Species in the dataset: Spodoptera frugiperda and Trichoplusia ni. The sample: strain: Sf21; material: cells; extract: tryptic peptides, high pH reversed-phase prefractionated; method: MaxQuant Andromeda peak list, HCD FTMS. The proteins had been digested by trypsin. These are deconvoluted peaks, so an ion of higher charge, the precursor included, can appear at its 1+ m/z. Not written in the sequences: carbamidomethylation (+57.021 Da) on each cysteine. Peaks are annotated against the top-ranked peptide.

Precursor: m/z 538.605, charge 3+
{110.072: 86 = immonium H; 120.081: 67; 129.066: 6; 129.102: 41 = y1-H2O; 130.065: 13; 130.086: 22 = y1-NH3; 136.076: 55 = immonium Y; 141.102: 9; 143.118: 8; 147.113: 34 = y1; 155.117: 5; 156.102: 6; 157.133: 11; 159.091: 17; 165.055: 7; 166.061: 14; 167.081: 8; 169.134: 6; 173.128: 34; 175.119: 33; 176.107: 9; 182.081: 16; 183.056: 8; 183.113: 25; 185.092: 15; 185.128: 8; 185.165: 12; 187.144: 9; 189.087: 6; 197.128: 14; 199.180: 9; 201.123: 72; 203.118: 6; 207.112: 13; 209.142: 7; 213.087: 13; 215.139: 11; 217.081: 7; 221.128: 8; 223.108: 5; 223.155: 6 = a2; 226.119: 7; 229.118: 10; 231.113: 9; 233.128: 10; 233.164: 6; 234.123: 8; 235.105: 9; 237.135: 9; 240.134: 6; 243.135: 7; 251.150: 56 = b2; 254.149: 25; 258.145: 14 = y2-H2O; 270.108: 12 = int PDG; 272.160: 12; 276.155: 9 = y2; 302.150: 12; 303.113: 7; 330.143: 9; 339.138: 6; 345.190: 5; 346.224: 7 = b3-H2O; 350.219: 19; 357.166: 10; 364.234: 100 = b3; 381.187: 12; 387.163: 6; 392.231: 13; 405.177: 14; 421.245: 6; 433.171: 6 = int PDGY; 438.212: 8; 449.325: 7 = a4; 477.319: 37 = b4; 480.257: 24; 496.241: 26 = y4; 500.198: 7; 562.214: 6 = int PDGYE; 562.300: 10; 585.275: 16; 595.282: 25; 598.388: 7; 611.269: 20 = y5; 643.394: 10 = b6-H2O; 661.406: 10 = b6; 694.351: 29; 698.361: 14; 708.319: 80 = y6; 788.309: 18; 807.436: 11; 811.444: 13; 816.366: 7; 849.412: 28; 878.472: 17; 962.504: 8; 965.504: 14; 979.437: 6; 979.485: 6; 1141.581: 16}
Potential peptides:
1) IHLLPSMNPDGYEK (99%)
Mods: none
Chemical formula: C72H112N18O22S
Bond coverage: 9 of 13
Neutral mass: 1612.793 Da
Order taken from the database: I1-H2, P5-S6, M7-N8, G11-Y12